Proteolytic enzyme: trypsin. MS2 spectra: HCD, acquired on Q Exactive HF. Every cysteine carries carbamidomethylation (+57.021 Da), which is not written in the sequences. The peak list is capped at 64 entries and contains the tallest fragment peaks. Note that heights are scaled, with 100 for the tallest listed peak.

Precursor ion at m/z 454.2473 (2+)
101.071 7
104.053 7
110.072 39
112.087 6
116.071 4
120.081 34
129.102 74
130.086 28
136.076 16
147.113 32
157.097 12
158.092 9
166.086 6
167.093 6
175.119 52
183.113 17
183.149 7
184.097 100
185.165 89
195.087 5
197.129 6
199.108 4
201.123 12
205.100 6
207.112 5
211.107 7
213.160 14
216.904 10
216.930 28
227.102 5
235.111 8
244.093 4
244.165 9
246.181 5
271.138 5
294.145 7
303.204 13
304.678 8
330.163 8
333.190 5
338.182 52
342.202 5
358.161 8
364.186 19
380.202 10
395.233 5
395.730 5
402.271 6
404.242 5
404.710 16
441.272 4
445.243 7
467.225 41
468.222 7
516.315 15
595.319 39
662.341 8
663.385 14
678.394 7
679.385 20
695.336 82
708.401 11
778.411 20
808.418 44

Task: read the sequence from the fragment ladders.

The precursor at m/z 454.2473, charge 2+, has a neutral mass of 906.480 Da.

The y ions, taken from the C-terminus, build up from water plus a proton (19.018):
y1 147.113: +128.095 = K
y2 246.181: +99.068 = V
y3 303.204: +57.023 = G
y4 402.271: +99.067 = V
y5 516.315: +114.044 = N
End of the y ladder to MH+: 391.17 = a gap, left open

Reading, N- to C-terminus: <391.17>NVGVK (unresolved stretches are given as masses).

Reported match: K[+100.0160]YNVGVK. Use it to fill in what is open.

K[+100.0160]Y accounts for the 391.17 gap (calc. 391.174).
The whole peptide comes to 906.481 Da, against 906.480 measured.

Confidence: 0.99
Fragment matches: 129.10 (y1-18), 130.09 (y1-17), 136.08 (imm(Y)), 147.11 (y1), 201.12 (a1), 246.18 (y2), 294.15 (b4-18(2+)), 303.20 (y3), 364.19 (a2), 402.27 (y4), 445.24 (p-18(2+)), 516.32 (y5)